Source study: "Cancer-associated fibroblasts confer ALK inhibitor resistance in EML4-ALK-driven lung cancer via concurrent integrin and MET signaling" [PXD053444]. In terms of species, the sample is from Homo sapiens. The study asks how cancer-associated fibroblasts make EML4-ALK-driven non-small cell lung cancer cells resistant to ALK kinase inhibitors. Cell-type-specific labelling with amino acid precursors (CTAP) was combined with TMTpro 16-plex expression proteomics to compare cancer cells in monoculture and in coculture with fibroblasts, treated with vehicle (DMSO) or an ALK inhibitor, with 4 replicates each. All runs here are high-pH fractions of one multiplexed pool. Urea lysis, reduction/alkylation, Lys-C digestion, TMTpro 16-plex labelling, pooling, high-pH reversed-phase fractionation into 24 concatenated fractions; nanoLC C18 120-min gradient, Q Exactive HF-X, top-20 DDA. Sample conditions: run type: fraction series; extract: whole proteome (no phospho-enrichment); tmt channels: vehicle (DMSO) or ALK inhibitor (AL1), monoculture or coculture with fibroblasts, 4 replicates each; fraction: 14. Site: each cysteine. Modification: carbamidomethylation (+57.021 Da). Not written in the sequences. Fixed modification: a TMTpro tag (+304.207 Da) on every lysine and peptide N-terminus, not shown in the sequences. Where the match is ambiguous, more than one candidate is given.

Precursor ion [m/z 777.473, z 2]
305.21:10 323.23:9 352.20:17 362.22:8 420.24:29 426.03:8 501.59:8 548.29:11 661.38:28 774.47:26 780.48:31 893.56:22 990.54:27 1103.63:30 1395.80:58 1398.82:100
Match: DQLISELK
Est. probability: 99%
Calculated monoisotopic mass: 1552.9322 Da | Protein match: Golgin subfamily A member 3 (GOLGA3, Q08378) | Precursor neutral mass: 1552.931 Da
Assigned peaks:
305.21 10 intact tag
323.23 9 ?
352.20 17 ?
362.22 8 ?
420.24 29 b1
426.03 8 ?
501.59 8 ?
548.29 11 b2
661.38 28 b3
774.47 26 b4
780.48 31 y4
893.56 22 y5
990.54 27 b6
1103.63 30 b7
1395.80 58 ?
1398.82 100 ?